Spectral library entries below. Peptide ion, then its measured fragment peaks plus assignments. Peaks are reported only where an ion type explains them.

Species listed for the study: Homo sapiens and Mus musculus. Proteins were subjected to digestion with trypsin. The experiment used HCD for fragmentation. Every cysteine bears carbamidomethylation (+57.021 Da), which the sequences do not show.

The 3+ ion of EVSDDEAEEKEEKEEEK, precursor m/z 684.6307
129.10; 211 [y1-18] | 130.09; 71 [y1-17] | 147.11; 74 [y1] | 175.07; 51 [internal SD-28] | 201.12; 685 [a2] | 203.07; 89 [internal SD] | 211.11; 159 [b2-18] | 229.12; 116 [b2] |
245.08; 44 [internal DE] | 276.16; 93 [y2] | 298.14; 84 [b3-18] | 318.09; 103 [internal SDD] | 405.19; 43 [y3] | 580.28; 51 [y9-18^2] | 608.59; 91 [y15^3] | 608.92; 112 [y15^3 M+1] |
644.81; 48 [y10-18^2] | 653.81; 54 [y10^2] | 678.63; 115 [prec-18^3] | 689.32; 217 [y11^2] | 753.85; 208 [y12^2] | 802.36; 135 [y13-18^2] | 802.85; 70 [y13-17^2] | 811.36; 408 [y13^2] |
868.88; 253 [y14^2] | 903.38; 170 [y7-17] | 912.39; 1000 [y15^2] | 920.42; 93 [y7]
Confidence: firm